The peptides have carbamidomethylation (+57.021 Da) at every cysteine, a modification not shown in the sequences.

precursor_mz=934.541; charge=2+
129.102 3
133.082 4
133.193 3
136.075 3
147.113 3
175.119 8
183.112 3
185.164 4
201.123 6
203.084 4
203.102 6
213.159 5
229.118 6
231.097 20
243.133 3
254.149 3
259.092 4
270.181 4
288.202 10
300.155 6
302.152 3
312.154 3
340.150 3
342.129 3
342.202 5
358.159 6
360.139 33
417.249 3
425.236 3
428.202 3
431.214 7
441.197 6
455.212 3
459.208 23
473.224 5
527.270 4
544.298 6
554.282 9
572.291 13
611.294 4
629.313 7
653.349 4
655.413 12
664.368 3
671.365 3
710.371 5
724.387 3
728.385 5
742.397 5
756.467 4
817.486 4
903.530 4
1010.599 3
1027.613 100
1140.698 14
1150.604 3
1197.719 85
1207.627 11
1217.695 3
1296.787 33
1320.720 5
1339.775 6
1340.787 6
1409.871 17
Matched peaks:
m/z 175.12: y1
m/z 288.20: y2
m/z 417.25: y3
m/z 1027.61: y9
m/z 1140.70: y10
m/z 1197.72: y11
m/z 1296.79: y12
m/z 1409.87: y13
m/z 231.10: b2
m/z 360.14: b3
m/z 459.21: b4
m/z 572.29: b5
m/z 671.37: b6
m/z 728.39: b7
m/z 342.13: b3-H2O
m/z 441.20: b4-H2O
m/z 554.28: b5-H2O
m/z 653.35: b6-H2O
m/z 710.37: b7-H2O
m/z 203.10: a2
m/z 431.21: a4
m/z 544.30: a5
m/z 183.11: int LS-H2O
m/z 185.16: int VL-CO
m/z 201.12: int LS
m/z 213.16: int VL
m/z 229.12: int EV
m/z 243.13: int IE
m/z 259.09: int EE
m/z 270.18: int LVG
m/z 340.15: int EEV-H2O
m/z 342.20: int EVL
m/z 358.16: int EEV
Interpretation: TEEVLVGLPLSSIIEIR - 99%
Modified residues: none; Share of listed intensity explained: 77%; Source protein: Synaptosomal-associated protein 47 (Snap47, Q8R570); Position in protein: 41-57; Protein's organism: Mus musculus; Precursor neutral mass: 1867.067 Da

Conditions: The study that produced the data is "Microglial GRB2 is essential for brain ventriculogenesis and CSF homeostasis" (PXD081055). The sample analysed here came from Mus musculus. Sample conditions: material: whole brain; genotype: wild type (Grb2 fl/fl control). Peptides were produced with trypsin as the protease. The measurements used Q Exactive Plus as the mass spectrometer and HCD for fragmentation.